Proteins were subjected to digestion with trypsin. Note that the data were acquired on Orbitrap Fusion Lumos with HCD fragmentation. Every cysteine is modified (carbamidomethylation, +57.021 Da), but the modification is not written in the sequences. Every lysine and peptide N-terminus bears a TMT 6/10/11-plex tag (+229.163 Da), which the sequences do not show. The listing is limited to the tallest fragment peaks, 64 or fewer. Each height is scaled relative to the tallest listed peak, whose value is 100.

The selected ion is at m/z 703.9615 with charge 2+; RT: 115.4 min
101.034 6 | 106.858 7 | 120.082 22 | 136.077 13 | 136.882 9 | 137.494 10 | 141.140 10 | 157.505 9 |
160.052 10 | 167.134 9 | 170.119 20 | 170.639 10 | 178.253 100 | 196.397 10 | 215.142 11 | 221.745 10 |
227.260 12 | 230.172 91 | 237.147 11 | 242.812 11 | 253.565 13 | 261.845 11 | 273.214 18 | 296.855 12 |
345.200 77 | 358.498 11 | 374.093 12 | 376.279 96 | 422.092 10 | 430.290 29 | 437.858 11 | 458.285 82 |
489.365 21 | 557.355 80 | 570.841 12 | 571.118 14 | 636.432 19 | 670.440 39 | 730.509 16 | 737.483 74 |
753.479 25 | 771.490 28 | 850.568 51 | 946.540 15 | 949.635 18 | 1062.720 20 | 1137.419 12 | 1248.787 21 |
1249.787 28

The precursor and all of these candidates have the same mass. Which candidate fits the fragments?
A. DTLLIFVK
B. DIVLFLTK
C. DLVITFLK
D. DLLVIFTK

Which one? C, DLVITFLK.

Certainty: firm
Marked peaks:
imm F: 120.082
int(IT): 215.142
whole tag: 230.172
b1: 345.200
y1: 376.279
a2: 430.290
b2: 458.285
y2: 489.365
b3: 557.355
y3: 636.432
b4: 670.440
y4: 737.483
b5-H2O: 753.479
b5: 771.490
y5: 850.568
y6: 949.635
y7: 1062.720